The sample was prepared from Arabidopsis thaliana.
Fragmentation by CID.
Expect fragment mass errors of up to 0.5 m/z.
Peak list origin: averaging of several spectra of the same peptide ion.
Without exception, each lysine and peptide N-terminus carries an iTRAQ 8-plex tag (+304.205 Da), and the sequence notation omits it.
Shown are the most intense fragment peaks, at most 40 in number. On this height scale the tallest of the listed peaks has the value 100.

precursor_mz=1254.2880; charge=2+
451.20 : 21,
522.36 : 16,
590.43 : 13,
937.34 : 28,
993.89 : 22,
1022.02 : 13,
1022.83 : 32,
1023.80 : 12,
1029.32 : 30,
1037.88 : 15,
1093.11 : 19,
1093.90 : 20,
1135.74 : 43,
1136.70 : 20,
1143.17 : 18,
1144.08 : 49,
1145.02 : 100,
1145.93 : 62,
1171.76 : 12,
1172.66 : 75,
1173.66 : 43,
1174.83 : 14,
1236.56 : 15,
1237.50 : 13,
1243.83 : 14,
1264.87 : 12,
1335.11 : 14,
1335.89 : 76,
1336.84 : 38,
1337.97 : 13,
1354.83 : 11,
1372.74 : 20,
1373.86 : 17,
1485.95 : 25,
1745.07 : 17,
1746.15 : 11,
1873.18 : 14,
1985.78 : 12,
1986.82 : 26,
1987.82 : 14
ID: SVVKLEAPQLAQIAK (almost certain)
Modifications: only the fixed ones
Molecular formula: C93[13C]21H199N28[15N]3O30
Calculated monoisotopic mass: 2506.5615 Da
Explained intensity: 59%
Bonds covered: 9 of 14
From protein: ATP synthase subunit delta, chloroplastic (ATPD, Q9SSS9)
Organism: Arabidopsis thaliana
Marked peaks: 451.20 is y1, 522.36 is y2, 1172.66 is y8, 1243.83 is y9, 1372.74 is y10, 1485.95 is y11, 590.43 is b3, 1022.83 is b4, 1135.74 is b5, 1264.87 is b6, 1335.89 is b7, 1745.07 is b11, 1873.18 is b12, 937.34 is b12 2+, 993.89 is b13 2+, 1029.32 is b14 2+, 1354.83 is y10-H2O, 1023.80 is b4 isotope, 1136.70 is b5 isotope, 1173.66 is y8 isotope, 1336.84 is b7 isotope, 1373.86 is y10 isotope, 1746.15 is b11 isotope